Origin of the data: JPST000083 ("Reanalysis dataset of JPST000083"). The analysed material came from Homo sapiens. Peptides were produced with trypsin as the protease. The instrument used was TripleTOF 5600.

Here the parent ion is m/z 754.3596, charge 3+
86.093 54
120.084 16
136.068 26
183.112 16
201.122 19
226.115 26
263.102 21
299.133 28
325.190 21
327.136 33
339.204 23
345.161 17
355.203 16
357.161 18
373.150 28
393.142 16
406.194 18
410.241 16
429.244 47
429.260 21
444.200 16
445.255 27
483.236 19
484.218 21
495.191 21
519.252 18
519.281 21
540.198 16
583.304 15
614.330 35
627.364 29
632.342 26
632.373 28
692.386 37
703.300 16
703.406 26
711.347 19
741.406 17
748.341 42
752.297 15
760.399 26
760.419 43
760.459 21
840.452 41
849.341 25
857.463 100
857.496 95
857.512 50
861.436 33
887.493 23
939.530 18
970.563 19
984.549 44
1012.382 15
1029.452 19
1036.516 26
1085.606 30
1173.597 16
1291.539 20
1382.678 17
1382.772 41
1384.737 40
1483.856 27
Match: YYFYDNYFDLPGALLC[Carbamidomethyl]AR
Assignment confidence: 90%
Monoisotopic mass: 2260.0299 Da | Mass error: +11.9 ppm | Bond coverage: 10 of 17 | Protein match: 5'-nucleotidase domain-containing protein 1 (NT5DC1, Q5TFE4) | Organism: Homo sapiens | Order taken from the database: F3-D5, N6-F8, C16-R18
Peak identities: 120.084 (imm. F); 327.136 (b2); 339.204 (LPGA internal); 345.161 (LC[Carbamidomethyl]A internal); 393.142 (YDN internal); 406.194 (y3); 429.244 (y8 2+); 519.281 (y4); 632.373 (y5); 703.406 (y6); 748.341 (p-H2O 3+); 752.297 (b5); 760.419 (y7); 840.452 (y8-NH3); 857.463 (y8); 970.563 (y9); 1012.382 (b7-NH3); 1085.606 (y10)